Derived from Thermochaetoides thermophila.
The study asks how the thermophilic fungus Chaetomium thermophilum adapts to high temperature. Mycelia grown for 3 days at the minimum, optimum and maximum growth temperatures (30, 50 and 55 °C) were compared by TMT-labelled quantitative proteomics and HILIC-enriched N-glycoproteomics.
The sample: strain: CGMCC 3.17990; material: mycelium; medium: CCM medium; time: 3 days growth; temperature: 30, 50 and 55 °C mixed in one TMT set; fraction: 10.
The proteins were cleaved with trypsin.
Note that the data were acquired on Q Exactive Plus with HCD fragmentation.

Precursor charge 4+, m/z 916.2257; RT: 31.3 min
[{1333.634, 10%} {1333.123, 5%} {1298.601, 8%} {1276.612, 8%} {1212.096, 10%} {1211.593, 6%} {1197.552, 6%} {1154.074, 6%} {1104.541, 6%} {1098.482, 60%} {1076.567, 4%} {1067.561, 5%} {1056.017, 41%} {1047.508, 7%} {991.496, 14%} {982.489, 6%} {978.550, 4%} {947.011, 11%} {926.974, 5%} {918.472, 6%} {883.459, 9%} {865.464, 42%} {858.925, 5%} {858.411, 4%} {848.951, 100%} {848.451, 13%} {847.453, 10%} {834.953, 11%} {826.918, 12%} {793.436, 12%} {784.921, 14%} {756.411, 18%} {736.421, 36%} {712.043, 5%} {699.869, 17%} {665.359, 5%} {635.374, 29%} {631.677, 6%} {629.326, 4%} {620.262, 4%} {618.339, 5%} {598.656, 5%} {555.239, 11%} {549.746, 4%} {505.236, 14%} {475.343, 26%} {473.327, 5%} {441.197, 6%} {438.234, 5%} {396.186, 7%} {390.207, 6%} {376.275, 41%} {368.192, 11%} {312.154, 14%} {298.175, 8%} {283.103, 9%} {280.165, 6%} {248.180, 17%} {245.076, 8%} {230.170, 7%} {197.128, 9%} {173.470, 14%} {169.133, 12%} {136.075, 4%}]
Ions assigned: 390.207 y3 +SQR, 505.236 y4 +D, 620.262 y5 +N[Deamidated], 1098.482 y9, 549.746 y9++, 1197.552 y10 +V, 1298.601 y11 +T, 618.339 b7++, 699.869 b8++ +Y, 756.411 b9++ +L, 784.921 b10++ +G, 848.951 b11++ +Q, 947.011 b13++ +PV, 1076.567 b16++ +TSA, 1067.561 b16-H2O++, 280.165 internal PVT-H2O, 298.175 internal PVT, 136.075 imm. Y, 230.170 whole tag
Peptide candidates:
1) [TMT6plex]-MK[TMT6plex]ETAESYLGQPVTSAVITVPAYFN[Deamidated]DSQR: high
Monoisotopic mass: 3660.8751 Da | Precursor mass error: -0.4 ppm | Bond coverage: 13 of 28 | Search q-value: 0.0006 | From protein: Heat shock protein 70-like protein (CTHT_0007430, G0RYP6) | Neutral mass: 3660.874 Da